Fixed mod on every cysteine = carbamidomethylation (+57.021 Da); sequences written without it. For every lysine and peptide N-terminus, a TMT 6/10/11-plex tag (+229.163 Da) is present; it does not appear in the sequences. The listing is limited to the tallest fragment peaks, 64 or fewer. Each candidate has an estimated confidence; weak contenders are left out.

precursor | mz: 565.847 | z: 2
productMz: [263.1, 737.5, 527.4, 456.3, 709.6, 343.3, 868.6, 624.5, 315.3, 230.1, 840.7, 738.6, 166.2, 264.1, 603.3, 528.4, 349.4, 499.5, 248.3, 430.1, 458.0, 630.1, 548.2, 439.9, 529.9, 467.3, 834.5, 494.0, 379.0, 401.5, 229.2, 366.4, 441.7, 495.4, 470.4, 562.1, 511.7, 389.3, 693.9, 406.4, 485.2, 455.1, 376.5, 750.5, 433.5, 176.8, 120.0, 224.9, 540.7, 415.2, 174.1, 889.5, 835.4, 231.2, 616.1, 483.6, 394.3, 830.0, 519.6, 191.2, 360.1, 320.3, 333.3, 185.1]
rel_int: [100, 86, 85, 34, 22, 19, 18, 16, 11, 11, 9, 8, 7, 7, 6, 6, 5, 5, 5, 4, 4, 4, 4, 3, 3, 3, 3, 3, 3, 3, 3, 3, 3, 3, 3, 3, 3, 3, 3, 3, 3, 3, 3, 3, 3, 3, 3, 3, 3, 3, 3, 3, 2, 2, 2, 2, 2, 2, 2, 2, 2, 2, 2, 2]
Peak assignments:
m/z 166.2: y1
m/z 263.1: y2
m/z 394.3: y3
m/z 343.3: b1
m/z 456.3: b2
m/z 527.4: b3
m/z 624.5: b4
m/z 737.5: b5
m/z 868.6: b6
m/z 315.3: a1
m/z 499.5: a3
m/z 840.7: a6
m/z 120.0: immonium F
m/z 528.4: b3+i
m/z 738.6: b5+i
ID: LLAPLMPF
Reliability: secure, 99%
Modifications: only the fixed ones | Cleavages seen: 7 of 7 | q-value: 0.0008 | Protein's organism: Homo sapiens | Precursor neutral mass: 1129.679 Da | Termini: one end was not made by the enzyme | Residues the ladder does not order: none

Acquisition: Species sampled: Homo sapiens. Digest: trypsin. The measurements used Orbitrap Fusion as the mass spectrometer and HCD for fragmentation. Fragment masses are of low resolution, good to about 0.5 m/z.